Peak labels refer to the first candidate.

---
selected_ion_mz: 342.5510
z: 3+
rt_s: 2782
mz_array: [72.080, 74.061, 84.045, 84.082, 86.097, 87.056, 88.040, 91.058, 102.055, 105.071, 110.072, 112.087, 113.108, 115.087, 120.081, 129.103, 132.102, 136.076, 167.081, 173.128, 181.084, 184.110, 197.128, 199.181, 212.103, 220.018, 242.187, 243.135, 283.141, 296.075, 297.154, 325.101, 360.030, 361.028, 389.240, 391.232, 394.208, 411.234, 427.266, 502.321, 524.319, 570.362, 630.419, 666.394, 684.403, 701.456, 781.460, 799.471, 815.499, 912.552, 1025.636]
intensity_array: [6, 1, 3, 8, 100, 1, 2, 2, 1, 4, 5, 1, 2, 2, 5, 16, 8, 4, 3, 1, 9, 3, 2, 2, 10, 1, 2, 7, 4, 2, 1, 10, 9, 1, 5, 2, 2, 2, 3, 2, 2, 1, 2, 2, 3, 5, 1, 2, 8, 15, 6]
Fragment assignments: 132.102 y1 +L | 389.240 y3 +KE | 502.321 y4 +I | 630.419 y5 +K | 701.456 y6 +A | 815.499 y7 +N | 912.552 y8 +P | 524.319 b5 | 243.135 y2-H2O | 1025.636 precursor | 184.110 internal PN-CO | 212.103 internal PN | 242.187 internal KI | 283.141 internal PNA | 411.234 internal PNAK | 427.266 internal NAKI | 84.045 E-H2O immonium | 84.082 K-NH3 immonium | 86.097 L/I immonium | 87.056 N immonium | 102.055 E immonium
Sequences that fit:
- LPNAKIKEL | probable
Molecular formula: C47H84N12O13 | Theoretical neutral mass: 1024.6281 Da | Precursor mass error: +3.0 ppm | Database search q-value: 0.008 | Organism: Homo sapiens | Measured neutral mass: 1024.631 Da | Stretches of unproven order: K7-E8

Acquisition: The specimen is from Homo sapiens. Experimental condition: extract: MHC class I immunoprecipitated peptides. The peptides were measured without protease digestion. The mass spectrometer used for acquisition was orbitrap.